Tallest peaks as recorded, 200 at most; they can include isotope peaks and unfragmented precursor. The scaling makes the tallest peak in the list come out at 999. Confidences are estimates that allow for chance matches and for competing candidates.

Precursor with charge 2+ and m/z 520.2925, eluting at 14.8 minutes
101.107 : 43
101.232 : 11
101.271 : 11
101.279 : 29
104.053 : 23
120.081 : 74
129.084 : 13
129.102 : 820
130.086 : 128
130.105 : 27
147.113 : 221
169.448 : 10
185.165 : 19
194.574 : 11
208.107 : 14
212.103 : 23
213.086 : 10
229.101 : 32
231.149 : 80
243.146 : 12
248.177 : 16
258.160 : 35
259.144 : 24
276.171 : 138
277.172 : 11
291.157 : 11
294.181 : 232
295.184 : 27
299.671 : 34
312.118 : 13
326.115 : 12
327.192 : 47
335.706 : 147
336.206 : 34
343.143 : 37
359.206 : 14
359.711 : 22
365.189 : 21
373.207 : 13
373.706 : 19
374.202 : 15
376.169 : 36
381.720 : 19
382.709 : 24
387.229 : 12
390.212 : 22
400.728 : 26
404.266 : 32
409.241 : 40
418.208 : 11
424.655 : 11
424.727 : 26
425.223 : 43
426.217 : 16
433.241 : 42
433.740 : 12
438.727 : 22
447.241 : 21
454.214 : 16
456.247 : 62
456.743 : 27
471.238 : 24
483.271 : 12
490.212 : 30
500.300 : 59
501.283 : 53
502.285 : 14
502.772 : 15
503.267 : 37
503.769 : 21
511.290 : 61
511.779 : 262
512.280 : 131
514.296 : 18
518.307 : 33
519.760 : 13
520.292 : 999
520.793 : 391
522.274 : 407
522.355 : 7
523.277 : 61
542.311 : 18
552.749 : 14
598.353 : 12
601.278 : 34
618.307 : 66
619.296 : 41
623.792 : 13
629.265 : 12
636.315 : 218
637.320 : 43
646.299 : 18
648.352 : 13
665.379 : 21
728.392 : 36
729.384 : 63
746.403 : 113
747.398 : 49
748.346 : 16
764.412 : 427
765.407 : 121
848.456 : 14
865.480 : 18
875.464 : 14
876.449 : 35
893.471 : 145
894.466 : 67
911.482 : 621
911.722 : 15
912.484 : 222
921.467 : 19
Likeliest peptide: KFKNPMFK
Confidence in the match: 99%
Other possibilities: none
Elemental formula: C50H78N12O10S
Calculated monoisotopic mass: 1038.5685 Da
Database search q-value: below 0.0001
Measured neutral mass: 1038.570 Da
Order not shown by the fragments: none
Fragment annotation: a(1)+ at 101.11, imm(M) at 104.05, imm(F) at 120.08, y(1)-H2O+ at 129.10, y(1)-NH3+ at 130.09, y(1)-H2O+ iso1 at 130.11, y(1)+ at 147.11, int. NP at 212.10, int. PM at 229.10, int. KN at 243.15, a(2)+ at 248.18, b(2)-H2O+ at 258.16, b(2)-NH3+ at 259.14, b(2)+ at 276.17, b(2)+ iso1 at 277.17, y(2)+ at 294.18, y(2)+ iso1 at 295.18, b(5)-NH3++ at 299.67, int. NPM at 343.14, b(6)-NH3++ at 365.19, b(6)++ at 373.71, y(6)-NH3++ at 374.20, int. PMF at 376.17, y(6)++ at 382.71, int. FKN at 390.21, b(3)+ at 404.27, y(3)+ at 425.22, b(7)-NH3++ at 438.73, b(7)++ at 447.24, y(7)++ at 456.25, int. KNPM at 471.24, int. NPMF at 490.21, b(4)-H2O+ at 500.30, b(4)-NH3+ at 501.28, b(4)-NH3+ iso1 at 502.29, parent-H2O++ at 511.29, parent-NH3++ at 511.78, parent-NH3++ iso1 at 512.28, b(4)+ at 518.31, parent++ at 520.29, parent++ iso1 at 520.79, y(4)+ at 522.27, y(4)+ iso1 at 523.28, y(5)-NH3+ at 619.30, y(5)+ at 636.32, y(5)+ iso1 at 637.32, b(6)-H2O+ at 728.39, b(6)-NH3+ at 729.38, b(6)+ at 746.40, y(6)+ at 764.41, a(7)+ at 865.48, b(7)-H2O+ at 875.46, b(7)-NH3+ at 876.45, b(7)+ at 893.47, y(7)+ at 911.48, y(7)+ iso1 at 912.48

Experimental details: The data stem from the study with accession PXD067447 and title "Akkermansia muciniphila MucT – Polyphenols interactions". The biological material was derived from Akkermansia muciniphila ATCC BAA-835. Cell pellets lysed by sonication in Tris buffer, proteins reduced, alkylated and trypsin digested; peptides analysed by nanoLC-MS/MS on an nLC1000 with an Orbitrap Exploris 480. Recorded for this sample: strain: MucT (ATCC BAA-835); material: cells; medium: basal medium; treatment: vehicle control; time: 21 h. The sample was digested using trypsin. Acquisition details: instrument Orbitrap Exploris 480, fragmentation HCD.